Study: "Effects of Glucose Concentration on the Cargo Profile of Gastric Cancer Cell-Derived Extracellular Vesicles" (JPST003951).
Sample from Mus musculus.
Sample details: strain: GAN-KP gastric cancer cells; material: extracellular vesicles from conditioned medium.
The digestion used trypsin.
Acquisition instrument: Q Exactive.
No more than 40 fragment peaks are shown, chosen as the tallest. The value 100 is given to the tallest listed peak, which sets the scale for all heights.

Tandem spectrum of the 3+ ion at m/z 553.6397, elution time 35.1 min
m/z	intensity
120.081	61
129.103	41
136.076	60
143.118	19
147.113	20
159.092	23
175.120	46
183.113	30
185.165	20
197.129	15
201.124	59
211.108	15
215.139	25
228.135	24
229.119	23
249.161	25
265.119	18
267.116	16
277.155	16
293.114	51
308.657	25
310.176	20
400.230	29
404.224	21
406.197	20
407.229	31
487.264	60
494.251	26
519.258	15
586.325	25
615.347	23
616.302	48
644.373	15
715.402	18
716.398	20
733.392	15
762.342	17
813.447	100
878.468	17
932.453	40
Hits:
  EVVLYEIPTGPGEKK: 0.90
Mods: none
Monoisotopic mass: 1657.8927 Da
Precursor mass error: +2.8 ppm
Intensity explained: 38%
Bond coverage: 5 of 14
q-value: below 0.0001
From protein: Valine--tRNA ligase, mitochondrial (Vars2, Q3U2A8)
Taxon: Mus musculus
Order not fixed by the main ion series: E1-V2, V3-I7, G10-K14
Identified fragments: 129.103 y1-H2O | 136.076 immonium Y | 147.113 y1 | 201.124 a2 | 211.108 b2-H2O | 229.119 b2 | 310.176 b3-H2O | 406.197 int LYE | 407.229 y8++ | 586.325 b5-H2O | 615.347 y6 | 716.398 y7 | 813.447 y8